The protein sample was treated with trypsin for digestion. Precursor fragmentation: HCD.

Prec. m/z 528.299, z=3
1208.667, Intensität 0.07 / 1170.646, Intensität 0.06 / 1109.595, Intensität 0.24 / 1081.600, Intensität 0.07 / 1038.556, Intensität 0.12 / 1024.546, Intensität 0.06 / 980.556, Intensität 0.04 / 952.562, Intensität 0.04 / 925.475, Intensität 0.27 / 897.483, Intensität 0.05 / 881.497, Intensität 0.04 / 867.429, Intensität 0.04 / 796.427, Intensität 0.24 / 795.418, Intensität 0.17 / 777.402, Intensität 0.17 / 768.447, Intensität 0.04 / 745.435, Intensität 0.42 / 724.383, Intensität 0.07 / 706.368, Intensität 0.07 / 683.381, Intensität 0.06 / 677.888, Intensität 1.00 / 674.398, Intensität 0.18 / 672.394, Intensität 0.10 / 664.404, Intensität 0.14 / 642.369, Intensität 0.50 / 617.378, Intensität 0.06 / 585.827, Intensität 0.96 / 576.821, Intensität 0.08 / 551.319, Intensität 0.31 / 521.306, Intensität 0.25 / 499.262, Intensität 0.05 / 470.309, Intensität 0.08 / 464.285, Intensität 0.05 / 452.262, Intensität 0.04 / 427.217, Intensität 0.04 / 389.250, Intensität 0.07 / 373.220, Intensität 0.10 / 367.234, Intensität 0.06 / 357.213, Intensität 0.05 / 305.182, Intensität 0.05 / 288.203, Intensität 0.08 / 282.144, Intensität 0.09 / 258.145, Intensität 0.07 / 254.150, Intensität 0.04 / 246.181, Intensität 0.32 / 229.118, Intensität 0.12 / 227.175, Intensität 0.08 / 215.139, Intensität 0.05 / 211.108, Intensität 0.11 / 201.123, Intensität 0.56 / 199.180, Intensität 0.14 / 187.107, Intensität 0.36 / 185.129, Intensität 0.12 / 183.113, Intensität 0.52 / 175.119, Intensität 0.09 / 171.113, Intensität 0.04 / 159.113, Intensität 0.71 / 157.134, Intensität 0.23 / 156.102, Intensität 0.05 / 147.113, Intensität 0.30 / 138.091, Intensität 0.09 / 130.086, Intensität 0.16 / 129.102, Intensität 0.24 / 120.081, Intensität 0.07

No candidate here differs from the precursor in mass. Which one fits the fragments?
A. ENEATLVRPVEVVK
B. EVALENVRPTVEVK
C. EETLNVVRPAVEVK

The answer is B. Matched b and y ions: 3 for A, 12 for B and 6 for C.

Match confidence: near certain
Assignments: 147.113 is y1 | 246.181 is y2 | 672.394 is y6 | 464.285 is y8 2+ | 521.306 is y9 2+ | 1170.646 is y10 | 585.827 is y10 2+ | 642.369 is y11 2+ | 677.888 is y12 2+ | 452.262 is y12 3+ | 229.118 is b2 | 1109.595 is b10 | 1208.667 is b11 | 129.102 is y1-H2O | 130.086 is y1-NH3 | 357.213 is y3-H2O | 576.821 is y10-H2O 2+ | 211.108 is b2-H2O | 282.144 is b3-H2O | 201.123 is a2 | 1081.600 is a10 | 157.134 is AL-CO internal | 171.113 is VA internal | 185.129 is AL internal | 427.217 is PTVE internal | 499.262 is ENVR internal